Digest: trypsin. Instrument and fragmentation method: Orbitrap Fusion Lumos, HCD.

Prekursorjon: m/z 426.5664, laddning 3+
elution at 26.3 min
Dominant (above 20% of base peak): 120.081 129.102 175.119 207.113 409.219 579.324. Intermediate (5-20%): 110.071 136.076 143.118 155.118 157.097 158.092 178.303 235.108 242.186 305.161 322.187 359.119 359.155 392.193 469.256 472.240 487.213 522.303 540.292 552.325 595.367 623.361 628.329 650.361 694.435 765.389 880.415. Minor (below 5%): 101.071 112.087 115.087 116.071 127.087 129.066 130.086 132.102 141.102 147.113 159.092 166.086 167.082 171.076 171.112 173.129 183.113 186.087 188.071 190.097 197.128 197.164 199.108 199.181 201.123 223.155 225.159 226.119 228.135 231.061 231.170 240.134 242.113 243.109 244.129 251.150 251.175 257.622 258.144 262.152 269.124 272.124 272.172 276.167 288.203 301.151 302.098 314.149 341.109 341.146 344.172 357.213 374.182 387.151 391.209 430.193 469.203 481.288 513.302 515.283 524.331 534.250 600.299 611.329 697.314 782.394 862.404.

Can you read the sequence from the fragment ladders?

A precursor at m/z 426.5664 with charge 3+ means a neutral mass of 1276.677 Da.

y series read C-terminus first; origin at water plus a proton (19.018):
y1 175.119: +156.101 = R
y2 322.187: +147.068 = F
y3 409.219: +87.032 = S
y4 522.303: +113.084 = L/I
y5 579.324: +57.021 = G
y6 650.361: +71.037 = A
y7 765.389: +115.028 = D
y8 880.415: +115.026 = D
From the end of the y ladder to the whole peptide (MH+): 397.27 = residues not identified by this step

b fragments, read from the N-terminus, starting with one proton (1.007):
b(n) 157.097: +156.090 = a gap that fits R, or G + V (order open)
b(n) 513.302: +356.205 = residues not identified by this step
b(n) 628.329: +115.027 = D

The complement of y 880.415 lies 241.18 from b 157.097: a gap that fits K + L/I (order open)

Result: <156.090><241.18>DDAGLSFR, incomplete where a mass is shown. L = Leu or Ile.

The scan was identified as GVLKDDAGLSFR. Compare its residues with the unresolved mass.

- GV: calculated 156.090, observed 156.090
- LK: calculated 241.179, observed 241.18
Calculated mass 1276.678 Da; observed 1276.677 Da.

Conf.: 0.99
Interpreted peaks:
ion	m/z
a2	129.102
y3	409.219
y1	175.119
imm(F)	120.081
int. SF-CO	207.113
y5	579.324
y2	322.187
y8	880.415
y1-NH3	158.092
int. GL-CO	143.118
y6	650.361
y2-NH3	305.161
y4	522.303
b6	628.329
int. LKDD	472.240
b2	157.097
y7	765.389
y3-NH3	392.193
int. SF	235.108
int. KDD	359.155
a3	242.186
int. DDAG	359.119
int. LKD	357.213
int. GL	171.112
int. KD	244.129
int. LS-H2O	183.113
int. LS	201.123
int. DDA	302.098
imm(R-NH3)	112.087
int. GLS-H2O	240.134
int. AG	129.066
int. AG-CO	101.071
int. GLS	258.144
y8-H2O	862.404
int. LS-CO	173.129
int. DD	231.061
y3-H2O	391.209
int. KDDA	430.193
b5	513.302